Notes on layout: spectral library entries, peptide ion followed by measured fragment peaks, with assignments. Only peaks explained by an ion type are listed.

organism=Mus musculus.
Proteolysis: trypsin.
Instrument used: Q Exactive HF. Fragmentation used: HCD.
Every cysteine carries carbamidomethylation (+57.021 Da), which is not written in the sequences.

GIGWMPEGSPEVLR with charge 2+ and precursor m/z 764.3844
143.118/0.05 = a2; 159.091/0.13 = imm. W; 171.112/0.03 = b2; 175.119/0.04 = y1; 185.165/0.12 = int(VL-CO);
213.160/0.07 = int(VL); 216.113/0.08 = int(GW-CO); 227.102/0.02 = int(PE); 228.134/0.05 = b3; 244.107/0.13 = int(GW);
375.148/0.02 = int(GWM); 386.221/0.11 = a4; 414.215/0.05 = b4; 492.260/0.08 = y9++; 517.258/0.08 = a5;
545.255/0.05 = b5; 557.779/0.02 = y10++; 613.368/0.05 = y5; 700.398/0.02 = y6; 757.420/0.11 = y7;
886.459/0.04 = y8; 965.507/0.02 = y9-H2O; 966.498/0.02 = y9-NH3; 983.514/1.00 = y9; 1114.553/0.20 = y10
Reliability: 99%